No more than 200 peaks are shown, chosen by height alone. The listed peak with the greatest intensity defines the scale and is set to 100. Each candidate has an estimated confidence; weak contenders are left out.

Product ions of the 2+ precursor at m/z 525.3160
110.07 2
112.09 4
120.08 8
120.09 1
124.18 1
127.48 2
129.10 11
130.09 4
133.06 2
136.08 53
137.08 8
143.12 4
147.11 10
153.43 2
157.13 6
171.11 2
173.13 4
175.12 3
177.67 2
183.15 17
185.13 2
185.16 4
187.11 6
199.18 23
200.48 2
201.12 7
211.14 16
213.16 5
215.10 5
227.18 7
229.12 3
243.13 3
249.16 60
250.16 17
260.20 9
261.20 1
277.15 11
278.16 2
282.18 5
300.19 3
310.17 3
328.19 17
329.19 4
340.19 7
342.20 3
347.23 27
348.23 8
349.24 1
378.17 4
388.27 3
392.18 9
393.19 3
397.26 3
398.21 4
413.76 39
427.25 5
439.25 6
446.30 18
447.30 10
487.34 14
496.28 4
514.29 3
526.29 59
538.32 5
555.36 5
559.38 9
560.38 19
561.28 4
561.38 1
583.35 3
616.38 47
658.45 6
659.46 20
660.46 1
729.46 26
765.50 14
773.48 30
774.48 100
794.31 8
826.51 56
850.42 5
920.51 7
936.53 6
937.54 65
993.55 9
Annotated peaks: 147.11 -> y(1) | 260.20 -> y(2) | 347.23 -> y(3) | 446.30 -> y(4) | 559.38 -> y(5) | 658.45 -> y(6) | 773.48 -> y(7) | 936.53 -> y(8) | 277.15 -> b(2) | 392.18 -> b(3) | 129.10 -> y(1)-H2O | 130.09 -> y(1)-NH3 | 249.16 -> a(2) | 282.18 -> int(IVS-H2O) | 300.19 -> int(IVS) | 328.19 -> int(DVI) | 378.17 -> int(YDV) | 427.25 -> int(DVIV) | 136.08 -> imm(Y) | 137.08 -> imm(Y)+i | 250.16 -> a(2)+i | 261.20 -> y(2)+i | 278.16 -> b(2)+i | 329.19 -> int(DVI)+i | 348.23 -> y(3)+i | 349.24 -> y(3)+2i | 393.19 -> b(3)+i | 447.30 -> y(4)+i
Likeliest peptide: LYDVIVSLK
Confidence: high
Next best: n/a
Matched intensity: 34%
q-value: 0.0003
Measured neutral mass: 1048.617 Da
Residues the ladder does not order: none

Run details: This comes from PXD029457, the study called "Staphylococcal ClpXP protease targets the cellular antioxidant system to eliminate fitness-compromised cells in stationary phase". Sample from Staphylococcus aureus. Enzyme: trypsin. Note that the instrument was Orbitrap Fusion Lumos.